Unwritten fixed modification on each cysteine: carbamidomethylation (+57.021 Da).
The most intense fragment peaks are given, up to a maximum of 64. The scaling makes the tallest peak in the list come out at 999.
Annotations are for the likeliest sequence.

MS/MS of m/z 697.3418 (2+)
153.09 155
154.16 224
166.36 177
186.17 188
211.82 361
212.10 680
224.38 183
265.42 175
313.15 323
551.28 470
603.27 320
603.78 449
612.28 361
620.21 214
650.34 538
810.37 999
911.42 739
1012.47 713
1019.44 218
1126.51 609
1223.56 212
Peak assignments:
551.28	y5
650.34	y6 +V
810.37	y7 +C
911.42	y8 +T
1012.47	y9 +T
1126.51	y10 +N
1223.56	y11 +P
612.28	y11++
603.27	y11-H2O++
212.10	int(PN)
313.15	int(PNT)
Top hit: VAPNTTCVSTSTR, 99%
Mods: only the fixed ones; Calculated monoisotopic mass: 1392.6667 Da; Mass error: +1.7 ppm; Backbone bonds with an ion: 7 of 12; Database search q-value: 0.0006; Protein's organism: Acinetobacter junii; Measured neutral mass: 1392.669 Da; Order taken from the database: V1-A2, S9-R13

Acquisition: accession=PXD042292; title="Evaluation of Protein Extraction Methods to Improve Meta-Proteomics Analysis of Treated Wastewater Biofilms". The proteins had been digested by trypsin. Instrument for these spectra: Q Exactive HF.